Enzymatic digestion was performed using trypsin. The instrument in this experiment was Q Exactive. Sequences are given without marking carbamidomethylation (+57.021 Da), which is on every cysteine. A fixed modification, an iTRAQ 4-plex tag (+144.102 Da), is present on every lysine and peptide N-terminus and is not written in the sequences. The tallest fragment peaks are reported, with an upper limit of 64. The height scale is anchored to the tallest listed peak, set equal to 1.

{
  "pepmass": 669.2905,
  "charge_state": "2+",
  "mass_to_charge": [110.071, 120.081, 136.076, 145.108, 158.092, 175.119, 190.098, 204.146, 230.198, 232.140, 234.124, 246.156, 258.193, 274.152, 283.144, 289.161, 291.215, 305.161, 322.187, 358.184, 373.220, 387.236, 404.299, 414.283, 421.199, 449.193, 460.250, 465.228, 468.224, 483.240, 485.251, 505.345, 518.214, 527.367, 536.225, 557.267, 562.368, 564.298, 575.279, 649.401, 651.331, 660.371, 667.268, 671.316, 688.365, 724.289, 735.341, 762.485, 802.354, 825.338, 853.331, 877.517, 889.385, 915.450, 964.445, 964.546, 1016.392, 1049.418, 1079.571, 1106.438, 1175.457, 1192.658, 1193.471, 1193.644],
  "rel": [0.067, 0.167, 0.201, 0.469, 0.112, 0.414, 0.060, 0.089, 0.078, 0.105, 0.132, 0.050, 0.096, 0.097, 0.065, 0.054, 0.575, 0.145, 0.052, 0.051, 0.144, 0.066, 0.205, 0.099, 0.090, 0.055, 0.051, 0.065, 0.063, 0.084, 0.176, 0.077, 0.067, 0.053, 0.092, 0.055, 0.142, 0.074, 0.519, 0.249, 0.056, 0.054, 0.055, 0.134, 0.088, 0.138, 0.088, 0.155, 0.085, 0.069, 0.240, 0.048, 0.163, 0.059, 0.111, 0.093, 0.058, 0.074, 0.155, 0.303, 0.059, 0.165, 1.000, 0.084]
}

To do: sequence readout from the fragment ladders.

Neutral mass 1336.566 Da (precursor m/z 669.2905, 2+).

With water plus a proton (19.018) as the starting point, the y ladder from the C-terminus reads:
y1 175.119: +156.101 = R
y2 322.187: +147.068 = F
y3 485.251: +163.064 = Y
y? 671.316: +186.065 = possibly W, or A + D, or E + G
y? 802.354: +131.038 = M
y? 889.385: +87.031 = S
y? 1049.418: +160.033 = C(+57.02)
y? 1106.438: +57.020 = G
End of the y ladder to MH+: 231.14 = S with the terminal +144.10

b-ion series, N-terminus onward, starting at 1.007 (a proton):
b1 232.140: +231.133 = S with the terminal +144.10
b2 289.161: +57.021 = G
b3 449.193: +160.032 = C(+57.02)
b4 536.225: +87.032 = S
b5 667.268: +131.043 = M
b6 724.289: +57.021 = G
b7 853.331: +129.042 = E
b8 1016.392: +163.061 = Y
The last b ion falls 303.17 short of MH+ minus water, which corresponds to possibly F + R

SGCSMGEYFR is the matched peptide, and its calculated mass is 1336.566 Da.

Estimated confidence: high, 99%
Interpreted peaks: 175.119 = y1, 322.187 = y2, 485.251 = y3, 671.316 = y5, 802.354 = y6, 889.385 = y7, 1049.418 = y8, 1106.438 = y9, 232.140 = b1, 289.161 = b2, 449.193 = b3, 536.225 = b4, 667.268 = b5, 724.289 = b6, 853.331 = b7, 1016.392 = b8, 158.092 = y1-NH3, 305.161 = y2-NH3, 468.224 = y3-NH3, 518.214 = b4-H2O, 204.146 = a1, 421.199 = a3, 825.338 = a7, 120.081 = immonium F, 136.076 = immonium Y, 145.108 = whole tag